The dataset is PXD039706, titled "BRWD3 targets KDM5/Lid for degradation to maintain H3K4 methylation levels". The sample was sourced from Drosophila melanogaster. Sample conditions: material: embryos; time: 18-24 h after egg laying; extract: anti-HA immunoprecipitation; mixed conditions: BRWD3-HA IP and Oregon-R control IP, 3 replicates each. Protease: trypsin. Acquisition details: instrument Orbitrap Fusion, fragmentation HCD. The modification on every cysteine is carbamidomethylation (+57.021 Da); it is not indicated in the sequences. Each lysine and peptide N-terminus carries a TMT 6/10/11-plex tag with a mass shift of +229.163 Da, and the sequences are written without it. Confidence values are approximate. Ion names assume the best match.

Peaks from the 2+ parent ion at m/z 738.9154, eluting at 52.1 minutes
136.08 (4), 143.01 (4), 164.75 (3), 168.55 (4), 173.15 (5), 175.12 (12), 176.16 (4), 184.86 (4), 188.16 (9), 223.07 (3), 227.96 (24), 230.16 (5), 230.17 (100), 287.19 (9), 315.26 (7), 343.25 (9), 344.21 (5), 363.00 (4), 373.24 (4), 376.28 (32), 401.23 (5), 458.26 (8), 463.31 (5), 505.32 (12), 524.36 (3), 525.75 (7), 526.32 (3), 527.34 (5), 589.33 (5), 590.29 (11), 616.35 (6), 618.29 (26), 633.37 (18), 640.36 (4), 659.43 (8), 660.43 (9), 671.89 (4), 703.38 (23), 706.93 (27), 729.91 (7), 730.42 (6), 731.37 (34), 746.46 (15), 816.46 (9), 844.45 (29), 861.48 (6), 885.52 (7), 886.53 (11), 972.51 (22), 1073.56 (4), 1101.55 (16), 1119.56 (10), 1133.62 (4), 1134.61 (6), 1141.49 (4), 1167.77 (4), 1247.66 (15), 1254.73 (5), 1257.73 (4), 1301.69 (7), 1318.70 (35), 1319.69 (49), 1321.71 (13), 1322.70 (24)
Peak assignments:
- 376.28: y1
- 505.32: y2
- 633.37: y3
- 746.46: y4
- 1133.62: y8
- 287.19: b1
- 344.21: b2
- 401.23: b3
- 458.26: b4
- 618.29: b5
- 731.37: b6
- 844.45: b7
- 972.51: b8
- 1101.55: b9
- 616.35: y3-NH3
- 373.24: a3
- 590.29: a5
- 703.38: a6
- 816.46: a7
- 1073.56: a9
- 729.91: parent-H2O²⁺
- 230.17: intact tag
Peptide call: GGGGCLLQEK - 99%
Chemical formula: C57[13C]8H111N15[15N]2O19S; Calculated mass: 1475.8172 Da; Cleavages seen: 9 of 9; Observed mass: 1475.816 Da